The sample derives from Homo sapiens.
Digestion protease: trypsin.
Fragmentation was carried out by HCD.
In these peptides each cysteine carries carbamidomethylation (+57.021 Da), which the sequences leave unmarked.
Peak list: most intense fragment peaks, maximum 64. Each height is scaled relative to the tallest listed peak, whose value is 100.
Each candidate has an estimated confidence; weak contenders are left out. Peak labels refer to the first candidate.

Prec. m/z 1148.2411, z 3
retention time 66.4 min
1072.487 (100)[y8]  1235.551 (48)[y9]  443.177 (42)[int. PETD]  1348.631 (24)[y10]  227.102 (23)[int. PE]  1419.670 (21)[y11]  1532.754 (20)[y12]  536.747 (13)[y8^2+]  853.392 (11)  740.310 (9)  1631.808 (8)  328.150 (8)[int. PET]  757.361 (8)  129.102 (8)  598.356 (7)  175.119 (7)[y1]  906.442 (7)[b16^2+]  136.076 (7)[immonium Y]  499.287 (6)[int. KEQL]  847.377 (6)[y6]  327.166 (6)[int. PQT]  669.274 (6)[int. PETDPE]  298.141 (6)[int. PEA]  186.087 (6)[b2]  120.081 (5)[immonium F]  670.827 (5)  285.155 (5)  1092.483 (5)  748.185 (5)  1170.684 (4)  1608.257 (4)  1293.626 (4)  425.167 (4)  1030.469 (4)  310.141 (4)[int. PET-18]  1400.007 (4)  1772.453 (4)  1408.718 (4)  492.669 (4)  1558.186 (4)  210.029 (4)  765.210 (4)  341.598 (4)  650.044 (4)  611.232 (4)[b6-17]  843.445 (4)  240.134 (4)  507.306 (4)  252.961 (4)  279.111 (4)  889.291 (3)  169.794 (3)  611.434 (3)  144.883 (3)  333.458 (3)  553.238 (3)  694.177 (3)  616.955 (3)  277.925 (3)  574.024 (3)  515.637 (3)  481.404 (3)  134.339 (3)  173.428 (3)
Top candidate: ANPETDPEALFQKEQLVLALYPQTTCFYR
Est. probability: 90%
Also possible: none
PTMs: only the fixed ones; Molecular formula: C156H236N38O48S; Observed mass: 3441.701 Da; Order not shown by the fragments: A1-N2, P3-L16, P22-Q23, T24-Y28